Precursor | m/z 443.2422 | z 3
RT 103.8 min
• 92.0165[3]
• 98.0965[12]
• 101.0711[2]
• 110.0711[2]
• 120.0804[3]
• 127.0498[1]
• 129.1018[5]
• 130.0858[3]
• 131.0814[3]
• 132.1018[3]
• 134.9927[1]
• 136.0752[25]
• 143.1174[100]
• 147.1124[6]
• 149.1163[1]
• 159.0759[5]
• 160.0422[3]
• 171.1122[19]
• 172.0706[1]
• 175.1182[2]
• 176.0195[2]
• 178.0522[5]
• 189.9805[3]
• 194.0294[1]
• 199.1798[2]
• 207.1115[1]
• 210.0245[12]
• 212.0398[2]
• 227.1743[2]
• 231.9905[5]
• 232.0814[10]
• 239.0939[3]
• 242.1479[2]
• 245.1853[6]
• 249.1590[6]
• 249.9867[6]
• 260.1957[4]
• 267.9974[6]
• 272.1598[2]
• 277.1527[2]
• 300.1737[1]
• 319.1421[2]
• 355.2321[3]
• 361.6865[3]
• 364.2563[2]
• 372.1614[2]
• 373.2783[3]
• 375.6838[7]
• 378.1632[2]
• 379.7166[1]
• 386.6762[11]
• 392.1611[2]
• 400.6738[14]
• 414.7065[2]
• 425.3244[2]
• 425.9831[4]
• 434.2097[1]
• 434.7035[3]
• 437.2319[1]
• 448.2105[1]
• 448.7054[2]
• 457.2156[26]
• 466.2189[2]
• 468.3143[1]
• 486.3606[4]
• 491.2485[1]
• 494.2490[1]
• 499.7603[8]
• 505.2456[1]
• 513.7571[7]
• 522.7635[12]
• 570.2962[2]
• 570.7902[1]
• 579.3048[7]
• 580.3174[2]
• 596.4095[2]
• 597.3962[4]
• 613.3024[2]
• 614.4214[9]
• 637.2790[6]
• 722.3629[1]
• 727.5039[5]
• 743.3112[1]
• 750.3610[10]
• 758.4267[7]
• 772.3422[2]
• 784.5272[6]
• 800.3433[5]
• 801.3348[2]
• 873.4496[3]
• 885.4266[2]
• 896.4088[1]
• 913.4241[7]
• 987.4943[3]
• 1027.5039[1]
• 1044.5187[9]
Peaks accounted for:
  132.1018 y1
  245.1853 y2
  758.4267 y6
  379.7166 y6²⁺
  873.4496 y7
  437.2319 y7²⁺
  987.4943 y8
  494.2490 y8²⁺
  1044.5187 y9
  522.7635 y9²⁺
  579.3048 y10²⁺
  171.1122 b2
  227.1743 y2-H2O
  1027.5039 y9-NH3
  513.7571 y9-H2O²⁺
  570.7902 y10-NH3²⁺
  143.1174 a2
  172.0706 int(GN)
  249.1590 int(YI-CO)
  277.1527 int(YI)
  110.0711 immonium H
  136.0752 immonium Y
Assignment: GIIGNDGRHYIL (confidence 0.99)
Modifications: none | Formula: C59H94N18O17 | Theoretical neutral mass: 1326.7044 Da | Order not shown by the fragments: G1-I2, G7-Y10

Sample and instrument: Species in the dataset: Homo sapiens and Mus musculus. Digest: trypsin. Data acquired on Q Exactive.